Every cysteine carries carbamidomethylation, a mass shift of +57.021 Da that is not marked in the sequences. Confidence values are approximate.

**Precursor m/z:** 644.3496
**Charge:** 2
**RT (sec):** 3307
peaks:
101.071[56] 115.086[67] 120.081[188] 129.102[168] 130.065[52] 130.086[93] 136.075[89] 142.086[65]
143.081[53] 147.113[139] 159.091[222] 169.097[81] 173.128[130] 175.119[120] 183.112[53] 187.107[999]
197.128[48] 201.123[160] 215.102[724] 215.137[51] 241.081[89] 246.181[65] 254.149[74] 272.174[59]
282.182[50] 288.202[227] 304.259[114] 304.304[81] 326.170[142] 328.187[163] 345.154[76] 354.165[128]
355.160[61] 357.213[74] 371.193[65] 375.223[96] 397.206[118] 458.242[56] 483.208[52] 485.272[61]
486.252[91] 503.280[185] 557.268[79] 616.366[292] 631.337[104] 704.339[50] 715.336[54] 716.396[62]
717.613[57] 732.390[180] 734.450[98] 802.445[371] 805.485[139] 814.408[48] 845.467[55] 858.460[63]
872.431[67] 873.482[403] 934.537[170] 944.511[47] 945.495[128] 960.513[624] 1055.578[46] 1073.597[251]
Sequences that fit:
* DVLSAWLQEVK, probability 99%
Modifications: none
Monoisotopic mass: 1286.6871 Da
Precursor error: -1.9 ppm
Share of listed intensity explained: 65%
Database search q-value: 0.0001
Protein: Uncharacterized protein (TGGT1_268790, S7V4L0)
Position in protein: 75-85
Taxon: Toxoplasma gondii
Precursor neutral mass: 1286.685 Da
Order not fixed by the main ion series: D1-V2
Annotated peaks: 187.107 = a2 | 215.102 = b2 | 960.513 = y8 | 873.482 = y7 | 802.445 = y6 | 616.366 = y5 | 1073.597 = y9 | 159.091 = imm. W | 503.280 = y4 | 129.102 = y1-H2O | 328.187 = b3 | 201.123 = int(LS) | 147.113 = y1 | 173.128 = int(LS-CO) | 397.206 = b4-H2O | 375.223 = y3 | 130.086 = y1-NH3 | 486.252 = b5 | 557.268 = int(WLQE) | 345.154 = int(SAW) | 357.213 = y3-H2O | 246.181 = y2 | 371.193 = int(LQE) | 485.272 = y4-H2O | 101.071 = imm. Q | 458.242 = int(LSAW) | 183.112 = int(LS-H2O) | 1055.578 = y9-H2O

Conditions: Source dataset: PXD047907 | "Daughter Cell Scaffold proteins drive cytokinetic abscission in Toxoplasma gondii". organism=Toxoplasma gondii GT1. The sample: material: tachyzoites. The peptides come from proteins digested with trypsin. The instrument in this experiment was Q Exactive.